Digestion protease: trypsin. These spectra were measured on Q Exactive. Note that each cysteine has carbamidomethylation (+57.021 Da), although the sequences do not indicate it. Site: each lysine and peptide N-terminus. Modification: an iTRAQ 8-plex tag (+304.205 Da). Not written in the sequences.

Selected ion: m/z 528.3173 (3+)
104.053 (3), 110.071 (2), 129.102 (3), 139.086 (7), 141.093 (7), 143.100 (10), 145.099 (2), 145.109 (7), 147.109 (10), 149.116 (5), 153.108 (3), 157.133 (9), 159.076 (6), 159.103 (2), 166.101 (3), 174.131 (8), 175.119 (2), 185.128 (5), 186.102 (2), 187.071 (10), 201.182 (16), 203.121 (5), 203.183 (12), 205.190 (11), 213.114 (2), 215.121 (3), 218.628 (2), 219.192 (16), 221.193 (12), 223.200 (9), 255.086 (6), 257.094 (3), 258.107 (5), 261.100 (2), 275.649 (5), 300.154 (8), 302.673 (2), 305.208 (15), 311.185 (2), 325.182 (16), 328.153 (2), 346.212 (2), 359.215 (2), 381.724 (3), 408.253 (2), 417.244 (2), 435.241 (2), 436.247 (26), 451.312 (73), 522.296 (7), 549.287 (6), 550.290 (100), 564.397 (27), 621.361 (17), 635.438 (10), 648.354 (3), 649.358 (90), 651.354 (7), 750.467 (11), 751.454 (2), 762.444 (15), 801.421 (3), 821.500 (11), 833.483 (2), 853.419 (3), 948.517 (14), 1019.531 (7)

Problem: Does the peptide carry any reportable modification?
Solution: No modification to report.

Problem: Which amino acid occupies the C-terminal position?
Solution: Lysine [K].

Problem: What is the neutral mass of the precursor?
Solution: A neutral mass of 1581.930 Da follows from (m/z − 1.00728) × 3.

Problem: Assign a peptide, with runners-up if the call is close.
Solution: MNVLADALK
Certainty: 0.99

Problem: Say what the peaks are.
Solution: y_1 451.31, y_2 564.40, y_3 635.44, y_4 750.47, y_5 821.50, b_1 436.25, b_2 550.29, b_3 649.36, b_4 762.44, b_5 833.48, b_6 948.52, b_7 1019.53, a_1 408.25, a_2 522.30, a_3 621.36, internal-LA-CO 157.13, internal-AD-CO 159.08, internal-LA 185.13, internal-AD 187.07, internal-ADA 258.11, internal-LAD 300.15, imm(M) 104.05, tag ion 305.21

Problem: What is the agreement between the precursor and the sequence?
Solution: The theoretical m/z is 528.3197, which gives an error of -4.6 ppm.

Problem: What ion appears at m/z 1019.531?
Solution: That's b_7 at m/z 1019.531, in other words the first 7 residues (MNVLADA), charge 1+.